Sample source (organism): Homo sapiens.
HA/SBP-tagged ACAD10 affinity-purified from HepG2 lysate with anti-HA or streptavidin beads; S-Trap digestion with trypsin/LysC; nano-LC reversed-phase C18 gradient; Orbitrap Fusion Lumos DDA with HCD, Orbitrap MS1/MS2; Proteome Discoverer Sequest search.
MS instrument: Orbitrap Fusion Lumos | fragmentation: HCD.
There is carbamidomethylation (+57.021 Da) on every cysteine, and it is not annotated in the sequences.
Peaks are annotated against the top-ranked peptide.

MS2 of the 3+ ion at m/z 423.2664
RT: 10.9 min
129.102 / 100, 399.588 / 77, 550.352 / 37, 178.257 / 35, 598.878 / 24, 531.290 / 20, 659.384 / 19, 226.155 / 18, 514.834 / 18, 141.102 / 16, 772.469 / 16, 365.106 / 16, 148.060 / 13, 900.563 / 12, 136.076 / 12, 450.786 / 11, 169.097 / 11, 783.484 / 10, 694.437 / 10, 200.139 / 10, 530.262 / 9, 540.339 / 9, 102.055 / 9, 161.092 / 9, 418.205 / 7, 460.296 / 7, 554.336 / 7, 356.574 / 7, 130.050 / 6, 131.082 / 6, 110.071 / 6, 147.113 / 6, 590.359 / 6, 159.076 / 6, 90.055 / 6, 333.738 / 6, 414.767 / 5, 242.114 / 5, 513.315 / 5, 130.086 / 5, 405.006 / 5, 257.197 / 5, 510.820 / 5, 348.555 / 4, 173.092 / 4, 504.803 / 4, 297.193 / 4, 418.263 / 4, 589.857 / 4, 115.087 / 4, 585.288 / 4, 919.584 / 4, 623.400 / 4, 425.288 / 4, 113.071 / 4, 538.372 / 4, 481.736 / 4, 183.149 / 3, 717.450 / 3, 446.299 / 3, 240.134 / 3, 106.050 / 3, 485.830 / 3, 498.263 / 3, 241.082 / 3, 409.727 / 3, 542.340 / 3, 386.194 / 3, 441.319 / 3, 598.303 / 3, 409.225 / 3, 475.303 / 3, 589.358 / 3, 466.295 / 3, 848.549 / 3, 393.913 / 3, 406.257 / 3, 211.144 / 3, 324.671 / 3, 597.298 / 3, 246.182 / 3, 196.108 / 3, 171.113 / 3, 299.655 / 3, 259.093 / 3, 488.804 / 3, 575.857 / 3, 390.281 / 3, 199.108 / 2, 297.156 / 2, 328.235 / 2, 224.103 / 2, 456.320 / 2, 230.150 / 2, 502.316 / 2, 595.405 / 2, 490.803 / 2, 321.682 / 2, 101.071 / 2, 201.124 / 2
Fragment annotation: {"148.060": "y1 +E", "418.205": "y3 +NR", "531.290": "y4 +L", "659.384": "y5 +K", "772.469": "y6 +I", "900.563": "y7 +K", "450.786": "y7++", "514.834": "y8++ +K", "550.352": "y9++ +A", "598.878": "y10++ +P", "399.588": "y10+++", "169.097": "b2 +AP", "240.134": "b3 +A", "130.050": "y1-H2O", "321.682": "y5-NH3++", "590.359": "y10-NH3++", "141.102": "a2", "297.193": "internal PAK", "328.235": "internal AKK", "425.288": "internal PAKK", "441.319": "internal AKKI", "538.372": "internal PAKKI", "102.055": "imm. E"}
Proposed peptide: APAKKIKLNRE
Match probability: 0.99
Modifications: none
Chemical formula: C56H102N18O15
Bond coverage: 9 of 10
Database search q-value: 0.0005
Protein: E3 ubiquitin-protein ligase RBBP6 (RBBP6, Q7Z6E9)
Precursor neutral mass: 1266.777 Da
Stretches of unproven order: N9-R10